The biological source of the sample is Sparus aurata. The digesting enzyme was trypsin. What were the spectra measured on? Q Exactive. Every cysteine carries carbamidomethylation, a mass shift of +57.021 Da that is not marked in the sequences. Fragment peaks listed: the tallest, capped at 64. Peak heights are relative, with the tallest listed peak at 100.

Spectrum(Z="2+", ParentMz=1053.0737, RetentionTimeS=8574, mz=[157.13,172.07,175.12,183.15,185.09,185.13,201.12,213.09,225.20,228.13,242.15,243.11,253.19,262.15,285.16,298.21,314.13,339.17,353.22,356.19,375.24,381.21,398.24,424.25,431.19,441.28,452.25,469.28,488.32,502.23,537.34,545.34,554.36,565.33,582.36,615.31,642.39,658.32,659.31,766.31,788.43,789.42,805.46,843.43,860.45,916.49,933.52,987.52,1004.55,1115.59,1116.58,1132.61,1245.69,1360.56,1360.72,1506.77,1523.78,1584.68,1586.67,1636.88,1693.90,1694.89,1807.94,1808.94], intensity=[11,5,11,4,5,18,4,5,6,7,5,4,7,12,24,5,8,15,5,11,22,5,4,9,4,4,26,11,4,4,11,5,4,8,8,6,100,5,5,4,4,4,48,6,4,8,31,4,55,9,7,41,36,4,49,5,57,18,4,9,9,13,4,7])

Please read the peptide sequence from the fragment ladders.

Converting the precursor at m/z 1053.0737 (2+) to neutral mass gives 2104.133 Da.

Start at 19.018 (water plus a proton) and follow the y series from the C-terminus:
y1 175.12: +156.10 = R
y2 262.15: +87.03 = S
y3 375.24: +113.09 = L/I
y4 488.32: +113.08 = L/I
y5 545.34: +57.02 = G
y6 642.39: +97.05 = P
y7 805.46: +163.07 = Y
y8 933.52: +128.06 = Q
y9 1004.55: +71.03 = A
y10 1132.61: +128.06 = Q
y11 1245.69: +113.08 = L/I
y12 1360.72: +115.03 = D
y13 1523.78: +163.06 = Y
y14 1636.88: +113.10 = L/I
y15 1693.90: +57.02 = G
y16 1807.94: +114.04 = N
The whole peptide (MH+) lies 297.20 above the last y ion, matching a stretch of undetermined residues

b series, read from the N-terminus, starting from a proton (1.007):
b2 185.13: +184.12 = possibly A + L/I
b3 298.21: +113.08 = L/I
b5 469.28: +171.07 = possibly G + N
b6 582.36: +113.08 = L/I
b8 860.45: +278.09 = possibly D + Y, or F + M, or M + M(+15.99)

Together the steps give <184.12>LNGLYDLQAQYPGLLSR, with each open stretch written as its mass. L = Leu or Ile.

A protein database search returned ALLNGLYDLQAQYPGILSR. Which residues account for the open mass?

184.12 = AL (calculated 184.121)
The whole peptide comes to 2104.132 Da, against 2104.133 measured.

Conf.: 99%
Annotation: 157.13 -> a2, 172.07 -> int NG, 175.12 -> y1, 185.13 -> b2, 201.12 -> int LS, 228.13 -> int LN, 242.15 -> int LQ, 262.15 -> y2, 285.16 -> int LNG, 298.21 -> b3, 375.24 -> y3, 398.24 -> int LLNG, 441.28 -> a5, 452.25 -> b5-NH3, 469.28 -> b5, 488.32 -> y4, 545.34 -> y5, 554.36 -> a6, 565.33 -> b6-NH3, 582.36 -> b6, 642.39 -> y6, 788.43 -> y7-NH3, 805.46 -> y7, 843.43 -> b8-NH3, 860.45 -> b8, 916.49 -> y8-NH3, 933.52 -> y8, 987.52 -> y9-NH3, 1004.55 -> y9, 1115.59 -> y10-NH3, 1132.61 -> y10, 1245.69 -> y11, 1360.72 -> y12, 1506.77 -> y13-NH3, 1523.78 -> y13, 1636.88 -> y14, 1693.90 -> y15, 1694.89 -> y15 M+1, 1807.94 -> y16, 1808.94 -> y16 M+1